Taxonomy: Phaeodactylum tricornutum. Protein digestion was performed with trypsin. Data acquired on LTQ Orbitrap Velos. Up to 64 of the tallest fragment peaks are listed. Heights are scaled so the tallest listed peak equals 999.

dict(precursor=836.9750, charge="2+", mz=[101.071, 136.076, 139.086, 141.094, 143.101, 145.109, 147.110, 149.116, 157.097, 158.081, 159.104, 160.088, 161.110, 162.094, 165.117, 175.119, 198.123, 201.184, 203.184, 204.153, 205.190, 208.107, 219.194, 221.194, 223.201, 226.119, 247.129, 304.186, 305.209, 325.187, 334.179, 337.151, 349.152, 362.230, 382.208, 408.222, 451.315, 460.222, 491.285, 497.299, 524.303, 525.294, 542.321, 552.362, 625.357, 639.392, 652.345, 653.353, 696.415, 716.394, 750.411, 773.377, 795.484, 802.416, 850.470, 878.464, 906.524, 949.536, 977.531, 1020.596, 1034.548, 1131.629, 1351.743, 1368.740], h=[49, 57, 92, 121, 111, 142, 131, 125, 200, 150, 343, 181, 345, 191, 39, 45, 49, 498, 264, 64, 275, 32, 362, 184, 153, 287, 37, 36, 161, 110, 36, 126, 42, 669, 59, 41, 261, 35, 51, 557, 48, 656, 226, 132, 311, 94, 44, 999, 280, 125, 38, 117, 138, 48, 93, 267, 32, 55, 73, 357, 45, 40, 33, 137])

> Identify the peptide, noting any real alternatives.
[+304.2054]-GYQPQVGSTK[+304.2054]
Match confidence: near certain
Alternatives: none

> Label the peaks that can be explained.
y1 451.315, y2 552.362, y3 639.392, y4 696.415, y5 795.484, y7 1020.596, b1 362.230, b2 525.294, b3 653.353, b4 750.411, b5 878.464, b6 977.531, b7 1034.548, y6-NH3 906.524, y8-NH3 1131.629, a2 497.299, a3 625.357, a5 850.470, a6 949.536, int VG 157.097, int QP-CO 198.123, int QP 226.119, int PQV 325.187, int PQVG 382.208, Q immonium 101.071, Y immonium 136.076, intact tag 305.209

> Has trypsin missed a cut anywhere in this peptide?
It has none.